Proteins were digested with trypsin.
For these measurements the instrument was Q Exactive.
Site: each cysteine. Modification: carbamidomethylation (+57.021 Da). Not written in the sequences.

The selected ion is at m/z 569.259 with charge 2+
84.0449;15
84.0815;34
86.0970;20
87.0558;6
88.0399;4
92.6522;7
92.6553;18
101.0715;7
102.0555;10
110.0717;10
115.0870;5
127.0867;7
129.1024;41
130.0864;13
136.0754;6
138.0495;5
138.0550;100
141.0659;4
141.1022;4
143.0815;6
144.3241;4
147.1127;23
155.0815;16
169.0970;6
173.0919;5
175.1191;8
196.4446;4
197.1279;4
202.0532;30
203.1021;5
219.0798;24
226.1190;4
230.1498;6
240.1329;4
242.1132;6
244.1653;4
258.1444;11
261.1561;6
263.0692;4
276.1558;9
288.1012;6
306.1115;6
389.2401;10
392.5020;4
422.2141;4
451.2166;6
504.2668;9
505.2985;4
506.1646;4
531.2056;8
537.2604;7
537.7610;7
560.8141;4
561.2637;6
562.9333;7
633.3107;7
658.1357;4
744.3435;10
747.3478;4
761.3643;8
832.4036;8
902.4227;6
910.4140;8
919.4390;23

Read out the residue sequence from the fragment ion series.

Given a precursor m/z of 569.259 and a charge of 2+, the neutral mass equals 1136.503 Da.

The y ladder begins at 19.018 (water plus a proton) and is read from the C-terminus:
y1 147.1127: +128.0949 = K
y2 276.1558: +129.0431 = E
y3 389.2401: +113.0843 = L/I
y4 504.2668: +115.0267 = D
y5 633.3107: +129.0439 = E
y6 761.3643: +128.0536 = Q
y7 832.4036: +71.0393 = A
y8 919.4390: +87.0354 = S
What remains between the final y ion and the whole peptide (MH+)? 218.07 = a gap (could be A + M(+15.99), or M + S, in either order)

b-ion ladder, read starting at the N-terminus, from a single proton (1.007):
b2 219.0798: +218.0725 = a gap (could be A + M(+15.99), or M + S, in either order)
b3 306.1115: +87.0317 = S

The steps fix [218.0725 Da]SAQEDLEK, where a mass stands for residues that they leave open. Any L could be I.

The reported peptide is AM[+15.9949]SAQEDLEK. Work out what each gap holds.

Gap 218.0725 -> AM[+15.9949] (218.073)
Whole peptide: calculated 1136.502 Da, measured 1136.503.

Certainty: 99%
Peak assignments: 147.1127 is y1, 276.1558 is y2, 389.2401 is y3, 504.2668 is y4, 633.3107 is y5, 761.3643 is y6, 832.4036 is y7, 919.4390 is y8, 219.0798 is b2, 306.1115 is b3, 129.1024 is y1-H2O, 130.0864 is y1-NH3, 258.1444 is y2-H2O, 744.3435 is y6-NH3, 451.2166 is y8-H2O++, 155.0815 is b2-CH4SO, 242.1132 is b3-CH4SO, 288.1012 is b3-H2O, 537.2604 is precursor-CH4SO++, 84.0449 is immonium E-H2O, 84.0815 is immonium K-NH3, 86.0970 is immonium L/I, 88.0399 is immonium D, 101.0715 is immonium Q, 102.0555 is immonium E, 537.7610 is precursor-CH4SO++ M+1